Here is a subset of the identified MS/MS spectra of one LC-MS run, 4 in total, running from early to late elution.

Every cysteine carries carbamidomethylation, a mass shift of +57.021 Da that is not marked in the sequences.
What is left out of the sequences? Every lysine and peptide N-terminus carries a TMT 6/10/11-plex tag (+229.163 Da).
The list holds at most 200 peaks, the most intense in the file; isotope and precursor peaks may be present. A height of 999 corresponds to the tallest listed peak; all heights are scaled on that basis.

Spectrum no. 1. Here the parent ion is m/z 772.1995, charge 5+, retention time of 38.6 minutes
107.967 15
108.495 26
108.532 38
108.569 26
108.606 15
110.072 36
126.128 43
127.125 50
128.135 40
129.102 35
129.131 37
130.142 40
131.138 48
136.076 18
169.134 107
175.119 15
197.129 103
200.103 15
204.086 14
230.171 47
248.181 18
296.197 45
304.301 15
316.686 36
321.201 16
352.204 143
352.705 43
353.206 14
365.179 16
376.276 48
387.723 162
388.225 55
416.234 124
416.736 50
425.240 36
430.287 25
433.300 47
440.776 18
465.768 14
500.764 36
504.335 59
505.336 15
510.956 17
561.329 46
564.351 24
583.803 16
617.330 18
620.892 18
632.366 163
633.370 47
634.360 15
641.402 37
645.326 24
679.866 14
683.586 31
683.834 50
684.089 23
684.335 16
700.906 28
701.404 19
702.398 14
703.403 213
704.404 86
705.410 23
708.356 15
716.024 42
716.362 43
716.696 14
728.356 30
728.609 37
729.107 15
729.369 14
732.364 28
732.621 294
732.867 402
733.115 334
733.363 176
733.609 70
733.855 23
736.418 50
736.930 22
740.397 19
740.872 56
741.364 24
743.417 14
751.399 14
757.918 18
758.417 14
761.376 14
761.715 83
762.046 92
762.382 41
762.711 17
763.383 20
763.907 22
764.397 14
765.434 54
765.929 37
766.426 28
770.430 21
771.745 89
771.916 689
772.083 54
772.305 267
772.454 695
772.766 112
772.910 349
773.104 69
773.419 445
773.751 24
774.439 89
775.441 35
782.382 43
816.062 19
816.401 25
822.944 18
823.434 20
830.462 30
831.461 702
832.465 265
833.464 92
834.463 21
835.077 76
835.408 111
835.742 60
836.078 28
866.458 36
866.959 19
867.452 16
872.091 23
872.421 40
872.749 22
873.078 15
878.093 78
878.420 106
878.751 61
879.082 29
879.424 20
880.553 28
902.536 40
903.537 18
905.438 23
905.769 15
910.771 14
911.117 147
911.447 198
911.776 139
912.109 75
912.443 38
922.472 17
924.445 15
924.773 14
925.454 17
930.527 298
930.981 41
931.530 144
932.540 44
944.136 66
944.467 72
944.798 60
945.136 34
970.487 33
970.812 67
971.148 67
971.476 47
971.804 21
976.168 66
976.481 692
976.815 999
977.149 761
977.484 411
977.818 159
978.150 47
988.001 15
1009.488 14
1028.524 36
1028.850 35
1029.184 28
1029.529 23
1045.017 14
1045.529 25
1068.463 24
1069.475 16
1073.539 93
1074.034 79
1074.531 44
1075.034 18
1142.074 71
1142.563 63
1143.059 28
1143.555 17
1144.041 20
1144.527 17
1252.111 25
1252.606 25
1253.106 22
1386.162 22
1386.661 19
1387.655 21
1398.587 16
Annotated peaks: 110.072 [immonium H] | 126.128 [reporter ion] | 127.125 [reporter ion] | 128.135 [reporter ion] | 129.131 [reporter ion] | 130.142 [reporter ion] | 131.138 [reporter ion] | 136.076 [immonium Y] | 169.134 [int. VP-CO] | 197.129 [int. VP] | 200.103 [int. AAG] | 230.171 [whole tag] | 296.197 [int. VPV] | 321.201 [y4++] | 376.276 [y1] | 425.240 [int. PVVE] | 430.287 [b2] | 433.300 [y2] | 504.335 [y3] | 505.336 [y3 isotope] | 561.329 [b3] | 564.351 [y6++] | 620.892 [y7++] | 632.366 [b4] | 633.370 [b4 isotope] | 641.402 [y4] | 645.326 [int. PVVEGY] | 700.906 [y8++] | 701.404 [y8++ isotope] | 703.403 [b5] | 704.404 [b5 isotope] | 705.410 [b5 2nd isotope] | 716.024 [y15+++] | 716.362 [y15+++ isotope] | 716.696 [y15+++ 2nd isotope] | 761.715 [y16+++] | 762.046 [y16+++ isotope] | 762.382 [y16+++ 2nd isotope] | 762.711 [y16+++ 3rd isotope] | 765.434 [y9++] | 765.929 [y9++ isotope] | 766.426 [y9++ 2nd isotope] | 770.430 [y5] | 774.439 [b6] | 775.441 [b6 isotope] | 816.062 [y17+++] | 816.401 [y17+++ isotope] | 822.944 [y10++] | 831.461 [b7] | 832.465 [b7 isotope] | 833.464 [b7 2nd isotope] | 834.463 [b7 3rd isotope] | 835.077 [y18+++] | 835.408 [y18+++ isotope] | 835.742 [y18+++ 2nd isotope] | 836.078 [y18+++ 3rd isotope] | 866.458 [y11++] | 866.959 [y11++ isotope] | 878.093 [y19+++] | 878.420 [y19+++ isotope] | 878.751 [y19+++ 2nd isotope] | 879.082 [y19+++ 3rd isotope] | 902.536 [a8] | 903.537 [a8 isotope] | 911.117 [y20+++] | 911.447 [y20+++ isotope] | 911.776 [y20+++ 2nd isotope] | 912.109 [y20+++ 3rd isotope] | 930.527 [b8] | 931.530 [b8 isotope] | 932.540 [b8 2nd isotope] | 944.136 [y21+++] | 944.467 [y21+++ isotope] | 944.798 [y21+++ 2nd isotope] | 945.136 [y21+++ 3rd isotope] | 976.481 [y22+++] | 976.815 [y22+++ isotope] | 977.149 [y22+++ 2nd isotope] | 977.484 [y22+++ 3rd isotope] | 988.001 [y13++] | 1028.524 [y24+++] | 1028.850 [y24+++ isotope] | 1029.184 [y24+++ 2nd isotope] | 1045.017 [y14++] | 1073.539 [y15++] | 1074.034 [y15++ isotope] | 1074.531 [y15++ 2nd isotope] | 1075.034 [y15++ 3rd isotope] | 1142.074 [y16++] | 1252.111 [y18++] | 1252.606 [y18++ isotope] | 1253.106 [y18++ 2nd isotope]
Candidate peptides: {"SIMAAAGVPVVEGYHGNDQSDECLKEHAGK": "high, 99%"}

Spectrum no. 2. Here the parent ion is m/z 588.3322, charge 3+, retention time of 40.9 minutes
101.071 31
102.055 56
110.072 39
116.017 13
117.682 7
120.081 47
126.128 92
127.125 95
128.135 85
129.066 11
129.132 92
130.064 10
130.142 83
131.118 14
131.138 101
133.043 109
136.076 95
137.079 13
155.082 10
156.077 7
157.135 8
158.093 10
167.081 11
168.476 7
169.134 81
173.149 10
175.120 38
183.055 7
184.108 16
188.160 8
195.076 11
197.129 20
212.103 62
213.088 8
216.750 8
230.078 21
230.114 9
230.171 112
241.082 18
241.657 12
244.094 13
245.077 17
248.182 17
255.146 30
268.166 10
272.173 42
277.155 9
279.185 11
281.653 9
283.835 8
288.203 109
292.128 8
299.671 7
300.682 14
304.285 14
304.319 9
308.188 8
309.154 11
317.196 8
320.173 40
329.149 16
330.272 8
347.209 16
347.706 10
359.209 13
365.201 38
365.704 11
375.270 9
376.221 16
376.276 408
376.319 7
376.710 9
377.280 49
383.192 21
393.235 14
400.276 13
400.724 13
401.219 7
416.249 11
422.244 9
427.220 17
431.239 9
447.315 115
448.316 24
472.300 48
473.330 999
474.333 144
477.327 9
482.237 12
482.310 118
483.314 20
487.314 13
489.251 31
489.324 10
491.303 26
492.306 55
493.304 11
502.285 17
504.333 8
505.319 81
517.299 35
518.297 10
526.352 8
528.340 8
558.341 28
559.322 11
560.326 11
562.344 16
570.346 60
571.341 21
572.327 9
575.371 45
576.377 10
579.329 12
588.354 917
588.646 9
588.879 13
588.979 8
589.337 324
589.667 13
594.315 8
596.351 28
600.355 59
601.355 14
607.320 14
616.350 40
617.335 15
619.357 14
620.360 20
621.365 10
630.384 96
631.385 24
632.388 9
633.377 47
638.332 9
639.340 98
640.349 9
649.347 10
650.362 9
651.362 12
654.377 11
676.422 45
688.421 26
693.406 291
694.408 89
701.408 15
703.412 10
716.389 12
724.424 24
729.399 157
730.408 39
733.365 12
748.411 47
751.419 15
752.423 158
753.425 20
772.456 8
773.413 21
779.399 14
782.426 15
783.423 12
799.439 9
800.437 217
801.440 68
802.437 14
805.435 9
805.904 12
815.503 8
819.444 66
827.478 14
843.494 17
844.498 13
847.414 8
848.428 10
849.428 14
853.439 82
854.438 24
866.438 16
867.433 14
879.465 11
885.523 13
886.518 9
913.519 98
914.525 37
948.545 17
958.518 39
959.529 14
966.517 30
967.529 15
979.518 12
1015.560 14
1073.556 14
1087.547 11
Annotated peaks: 101.071 [immonium Q] | 102.055 [immonium E] | 126.128 [reporter ion] | 127.125 [reporter ion] | 128.135 [reporter ion] | 129.132 [reporter ion] | 130.142 [reporter ion] | 131.138 [reporter ion] | 230.171 [whole tag] | 376.276 [y1] | 377.280 [y1 isotope] | 416.249 [b1] | 447.315 [y2] | 448.316 [y2 isotope] | 517.299 [b2] | 558.341 [y3-NH3] | 575.371 [y3] | 576.377 [y3 isotope] | 630.384 [b3] | 631.385 [b3 isotope] | 632.388 [b3 2nd isotope] | 676.422 [y4] | 815.503 [a5] | 843.494 [b5] | 844.498 [b5 isotope] | 958.518 [b6] | 959.529 [b6 isotope]
Candidate peptides: {"WTLVNDETQAK": "high, 99%"}
Probably co-isolated: ELQEALCPNPLPR, 3+, precursor 589.32. Ions: 175.120 [y1] | 272.173 [y2] | 472.300 [b2] | 482.310 [y4] | 596.351 [y5] | 600.355 [b3] | 693.406 [y6] | 729.399 [b4] | 800.437 [b5] | 853.439 [y7] | 913.519 [b6] | 966.517 [y8] | 1073.556 [b7]

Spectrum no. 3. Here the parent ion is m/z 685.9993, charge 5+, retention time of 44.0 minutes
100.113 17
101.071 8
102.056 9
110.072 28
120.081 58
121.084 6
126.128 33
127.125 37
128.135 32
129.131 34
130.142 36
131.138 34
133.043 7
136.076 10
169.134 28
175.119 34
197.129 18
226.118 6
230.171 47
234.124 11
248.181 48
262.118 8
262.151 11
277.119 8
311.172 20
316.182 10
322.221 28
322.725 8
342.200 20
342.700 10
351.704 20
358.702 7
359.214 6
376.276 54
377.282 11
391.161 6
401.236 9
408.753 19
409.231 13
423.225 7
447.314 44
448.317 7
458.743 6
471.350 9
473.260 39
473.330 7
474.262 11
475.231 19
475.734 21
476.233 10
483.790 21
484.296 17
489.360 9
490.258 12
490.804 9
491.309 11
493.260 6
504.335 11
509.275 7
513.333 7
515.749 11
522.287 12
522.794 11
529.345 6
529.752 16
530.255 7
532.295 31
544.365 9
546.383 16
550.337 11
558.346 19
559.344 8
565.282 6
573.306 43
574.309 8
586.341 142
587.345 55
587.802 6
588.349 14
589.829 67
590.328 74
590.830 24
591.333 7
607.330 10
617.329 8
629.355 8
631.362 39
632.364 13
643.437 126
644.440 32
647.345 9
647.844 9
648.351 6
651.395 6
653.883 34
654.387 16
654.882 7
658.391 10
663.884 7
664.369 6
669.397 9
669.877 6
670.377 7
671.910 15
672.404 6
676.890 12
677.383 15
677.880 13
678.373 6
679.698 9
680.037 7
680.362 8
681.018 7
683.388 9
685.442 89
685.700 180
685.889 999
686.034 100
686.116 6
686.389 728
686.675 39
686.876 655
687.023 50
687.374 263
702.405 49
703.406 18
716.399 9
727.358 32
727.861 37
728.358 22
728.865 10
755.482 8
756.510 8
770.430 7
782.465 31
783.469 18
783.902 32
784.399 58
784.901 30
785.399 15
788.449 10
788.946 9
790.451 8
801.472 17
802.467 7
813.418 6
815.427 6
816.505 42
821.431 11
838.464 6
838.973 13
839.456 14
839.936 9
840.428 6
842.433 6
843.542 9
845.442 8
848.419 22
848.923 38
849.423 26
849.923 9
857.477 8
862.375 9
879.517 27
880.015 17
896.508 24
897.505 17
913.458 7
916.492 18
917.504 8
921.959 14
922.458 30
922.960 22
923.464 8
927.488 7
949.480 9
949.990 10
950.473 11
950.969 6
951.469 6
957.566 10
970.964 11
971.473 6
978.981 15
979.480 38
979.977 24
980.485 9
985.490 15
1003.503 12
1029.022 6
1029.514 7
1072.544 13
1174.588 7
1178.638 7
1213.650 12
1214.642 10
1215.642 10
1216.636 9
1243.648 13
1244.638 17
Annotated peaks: 101.071 [immonium Q] | 126.128 [reporter ion] | 127.125 [reporter ion] | 128.135 [reporter ion] | 129.131 [reporter ion] | 130.142 [reporter ion] | 131.138 [reporter ion] | 230.171 [whole tag] | 322.221 [y4++] | 322.725 [y4++ isotope] | 376.276 [y1] | 377.282 [y1 isotope] | 447.314 [y2] | 448.317 [y2 isotope] | 532.295 [b3] | 546.383 [y3] | 631.362 [b4] | 632.364 [b4 isotope] | 643.437 [y4] | 644.440 [y4 isotope] | 677.383 [y11-H2O++] | 677.880 [y11-H2O++ isotope] | 702.405 [b5] | 703.406 [b5 isotope] | 801.472 [b6] | 879.517 [b14++] | 880.015 [b14++ isotope] | 916.492 [b7] | 1174.588 [b11]
Candidate peptides: {"STNVAVDSGGGLLKPTVASQNQSLPVAK": "fairly high, 90%"}

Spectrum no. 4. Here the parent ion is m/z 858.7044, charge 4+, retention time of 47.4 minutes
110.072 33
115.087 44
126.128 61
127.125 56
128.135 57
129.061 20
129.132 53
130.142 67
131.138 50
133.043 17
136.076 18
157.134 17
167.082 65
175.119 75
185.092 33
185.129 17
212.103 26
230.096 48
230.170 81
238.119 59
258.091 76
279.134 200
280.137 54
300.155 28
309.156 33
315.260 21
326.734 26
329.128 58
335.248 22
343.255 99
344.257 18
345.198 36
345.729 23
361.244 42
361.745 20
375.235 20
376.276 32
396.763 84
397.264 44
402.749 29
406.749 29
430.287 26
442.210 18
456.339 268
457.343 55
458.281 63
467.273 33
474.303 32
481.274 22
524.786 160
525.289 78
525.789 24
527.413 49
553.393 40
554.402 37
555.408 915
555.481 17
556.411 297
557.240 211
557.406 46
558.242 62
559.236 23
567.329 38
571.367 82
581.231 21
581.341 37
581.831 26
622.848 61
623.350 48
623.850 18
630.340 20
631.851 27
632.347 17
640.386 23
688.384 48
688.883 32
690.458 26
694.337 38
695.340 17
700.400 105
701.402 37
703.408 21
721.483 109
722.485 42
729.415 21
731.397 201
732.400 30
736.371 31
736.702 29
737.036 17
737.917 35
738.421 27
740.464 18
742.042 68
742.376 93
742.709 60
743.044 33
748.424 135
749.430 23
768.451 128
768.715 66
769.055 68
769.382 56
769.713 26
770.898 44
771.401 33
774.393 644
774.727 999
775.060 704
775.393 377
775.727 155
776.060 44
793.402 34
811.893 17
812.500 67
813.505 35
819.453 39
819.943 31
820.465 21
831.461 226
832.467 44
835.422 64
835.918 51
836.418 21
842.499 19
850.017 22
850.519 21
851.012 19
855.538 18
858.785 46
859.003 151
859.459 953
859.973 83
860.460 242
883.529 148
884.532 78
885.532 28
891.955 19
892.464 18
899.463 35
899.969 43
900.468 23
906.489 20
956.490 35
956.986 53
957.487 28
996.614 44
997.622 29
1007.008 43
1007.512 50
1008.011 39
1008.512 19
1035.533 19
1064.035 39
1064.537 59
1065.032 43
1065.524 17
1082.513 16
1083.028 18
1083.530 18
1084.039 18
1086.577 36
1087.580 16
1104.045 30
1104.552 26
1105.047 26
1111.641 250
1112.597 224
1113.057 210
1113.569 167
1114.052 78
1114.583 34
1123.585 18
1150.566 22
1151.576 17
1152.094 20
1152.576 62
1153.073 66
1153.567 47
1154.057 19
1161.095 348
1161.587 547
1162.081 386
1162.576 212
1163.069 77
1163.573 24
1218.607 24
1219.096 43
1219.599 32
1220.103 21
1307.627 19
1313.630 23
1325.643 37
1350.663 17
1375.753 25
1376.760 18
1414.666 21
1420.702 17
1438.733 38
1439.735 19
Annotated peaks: 126.128 [reporter ion] | 127.125 [reporter ion] | 128.135 [reporter ion] | 129.132 [reporter ion] | 130.142 [reporter ion] | 131.138 [reporter ion] | 133.043 [immonium C(cam)] | 136.076 [immonium Y] | 175.119 [y1] | 230.170 [whole tag] | 300.155 [int. ALD] | 309.156 [int. PPN] | 315.260 [a1] | 329.128 [int. PCA] | 343.255 [b1] | 344.257 [b1 isotope] | 375.235 [y3] | 442.210 [int. PCAL] | 456.339 [b2] | 457.343 [b2 isotope] | 474.303 [y4] | 527.413 [a3] | 555.408 [b3] | 556.411 [b3 isotope] | 557.240 [int. PCALD] | 558.242 [int. PCALD isotope] | 688.384 [y10++] | 688.883 [y10++ isotope] | 700.400 [y6] | 701.402 [y6 isotope] | 737.917 [y11++] | 738.421 [y11++ isotope] | 742.042 [y17+++] | 742.376 [y17+++ isotope] | 742.709 [y17+++ 2nd isotope] | 743.044 [y17+++ 3rd isotope] | 774.393 [y18+++] | 774.727 [y18+++ isotope] | 775.060 [y18+++ 2nd isotope] | 775.393 [y18+++ 3rd isotope] | 819.453 [y12++] | 855.538 [a6] | 883.529 [b6] | 884.532 [b6 isotope] | 885.532 [b6 2nd isotope] | 899.463 [y13++] | 899.969 [y13++ isotope] | 900.468 [y13++ 2nd isotope] | 956.490 [y14++] | 956.986 [y14++ isotope] | 957.487 [y14++ 2nd isotope] | 996.614 [b7] | 997.622 [b7 isotope] | 1007.008 [y15++] | 1007.512 [y15++ isotope] | 1008.011 [y15++ 2nd isotope] | 1008.512 [y15++ 3rd isotope] | 1064.035 [y16++] | 1064.537 [y16++ isotope] | 1065.032 [y16++ 2nd isotope] | 1104.045 [y17-NH3++] | 1104.552 [y17-NH3++ isotope] | 1105.047 [y17-NH3++ 2nd isotope] | 1111.641 [b8] | 1152.576 [y18-NH3++] | 1153.073 [y18-NH3++ isotope] | 1153.567 [y18-NH3++ 2nd isotope] | 1161.095 [y18++] | 1161.587 [y18++ isotope] | 1162.081 [y18++ 2nd isotope] | 1162.576 [y18++ 3rd isotope] | 1218.607 [y19++] | 1375.753 [y10] | 1376.760 [y10 isotope]
Candidate peptides: {"LLVPCALDPPNTNCYVCASKPEVTVR": "high, 99%"}

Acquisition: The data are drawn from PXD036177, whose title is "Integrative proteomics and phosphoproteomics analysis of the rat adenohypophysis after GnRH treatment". Sample: Rattus norvegicus. Sample details: material: adenohypophysis; multiplexed conditions: negative control and GnRH (gonadorelin) treated. The protease here was trypsin. Tandem mass spectra were obtained on Q Exactive HF by means of HCD fragmentation.